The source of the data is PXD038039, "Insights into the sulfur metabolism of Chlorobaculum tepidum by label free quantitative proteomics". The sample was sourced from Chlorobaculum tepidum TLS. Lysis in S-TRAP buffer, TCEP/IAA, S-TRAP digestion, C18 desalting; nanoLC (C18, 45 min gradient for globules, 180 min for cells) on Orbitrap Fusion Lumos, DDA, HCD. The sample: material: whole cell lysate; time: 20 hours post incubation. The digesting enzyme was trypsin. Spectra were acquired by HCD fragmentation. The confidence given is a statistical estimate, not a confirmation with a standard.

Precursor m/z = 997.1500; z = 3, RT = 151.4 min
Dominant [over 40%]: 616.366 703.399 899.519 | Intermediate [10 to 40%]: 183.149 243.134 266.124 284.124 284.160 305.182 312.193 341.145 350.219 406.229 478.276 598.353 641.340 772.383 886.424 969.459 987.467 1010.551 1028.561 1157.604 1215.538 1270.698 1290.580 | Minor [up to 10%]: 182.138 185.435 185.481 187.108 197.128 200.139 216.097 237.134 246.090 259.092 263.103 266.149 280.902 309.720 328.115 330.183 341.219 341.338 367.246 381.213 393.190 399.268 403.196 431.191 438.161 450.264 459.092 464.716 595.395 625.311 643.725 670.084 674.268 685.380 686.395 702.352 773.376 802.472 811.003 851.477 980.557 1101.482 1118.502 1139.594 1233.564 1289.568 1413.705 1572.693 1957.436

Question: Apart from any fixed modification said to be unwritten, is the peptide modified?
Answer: No, none to report.

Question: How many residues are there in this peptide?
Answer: Residue count: 27.

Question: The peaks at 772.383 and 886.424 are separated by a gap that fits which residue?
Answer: The peaks are 114.041 apart, matching asparagine (N) with residue mass 114.043.

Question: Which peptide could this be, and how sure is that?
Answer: LVHQYMNTMNGPADFLEEPVSPITGTK (firm, 99%)

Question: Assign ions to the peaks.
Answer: y(9) at 899.519; y(6) at 616.366; y(7) at 703.399; y(4) at 406.229; y(11) at 1157.604; y(10) at 1028.561; int. PAD at 284.124; int. GPAD at 341.145; b(5) at 641.340; b(8) at 987.467; int. HQ at 266.124; b(7) at 886.424; y(12) at 1270.698; int. LE at 243.134; b(3) at 350.219; b(6) at 772.383; y(10)-H2O at 1010.551; int. PVS at 284.160; b(4) at 478.276; y(6)-H2O at 598.353; b(10)-NH3 at 1215.538; y(3) at 305.182; b(8)-H2O at 969.459; int. PIT at 312.193; y(11)-H2O at 1139.594; int. EE at 259.092; y(9)²⁺ at 450.264; b(9) at 1118.502; b(14) at 1572.693; b(9)-NH3 at 1101.482; y(8) at 802.472; b(11) at 1289.568; int. PVS-H2O at 266.149; int. PADF at 431.191; int. DF at 263.103; int. PVSP at 381.213; int. VS at 187.108; int. PV at 197.128; int. NT at 216.097; int. VH at 237.134; int. MN at 246.090

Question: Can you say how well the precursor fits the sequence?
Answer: Theoretical m/z = 997.1527, thus error = -2.7 ppm.

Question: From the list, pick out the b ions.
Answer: b3, b4, b5, b6, b7, b8, b9, b11 and b14.

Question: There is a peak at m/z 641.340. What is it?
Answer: m/z 641.340 is due to b(5), that is, the first 5 residues (LVHQY), charge 1+.

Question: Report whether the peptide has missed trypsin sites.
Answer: Zero.